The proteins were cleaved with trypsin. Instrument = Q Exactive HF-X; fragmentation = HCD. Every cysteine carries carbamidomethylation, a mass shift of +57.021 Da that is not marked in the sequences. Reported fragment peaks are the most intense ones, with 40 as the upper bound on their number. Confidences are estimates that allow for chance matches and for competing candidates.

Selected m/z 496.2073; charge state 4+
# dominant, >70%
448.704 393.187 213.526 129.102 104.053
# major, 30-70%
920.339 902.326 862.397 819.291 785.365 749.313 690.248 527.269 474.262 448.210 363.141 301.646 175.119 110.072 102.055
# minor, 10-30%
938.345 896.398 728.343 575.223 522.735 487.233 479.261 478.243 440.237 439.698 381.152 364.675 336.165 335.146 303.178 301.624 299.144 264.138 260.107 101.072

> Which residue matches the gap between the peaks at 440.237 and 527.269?
The peaks are 87.032 apart, matching serine (S) with residue mass 87.032.

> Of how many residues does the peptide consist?
It has 19 residues.

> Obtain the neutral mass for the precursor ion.
1980.800 Da. Working: subtract the proton mass 1.00728 from the m/z, then multiply by 4.

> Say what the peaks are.
175.12: y1 +R
303.18: y2 +Q
440.24: y3 +H
527.27: y4 +S
264.14: y4++
336.17: y6++ +GS
728.34: y7 +G
364.68: y7++
785.37: y8 +G
393.19: y8++
522.74: y10++ +MQ
381.15: b4
938.35: b9
299.14: y5-NH3++
896.40: y9-NH3
448.21: y9-H2O++
448.70: y9-NH3++
363.14: b4-H2O
575.22: b6-H2O
690.25: b7-H2O
819.29: b8-H2O
920.34: b9-H2O
102.06: a1
260.11: internal MQ
101.07: immonium Q
104.05: immonium M
110.07: immonium H

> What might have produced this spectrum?
EGGHPDDETMQGGGSSHQR - 99%

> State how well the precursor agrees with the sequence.
Against the calculated m/z of 496.2068, the error is +1.0 ppm.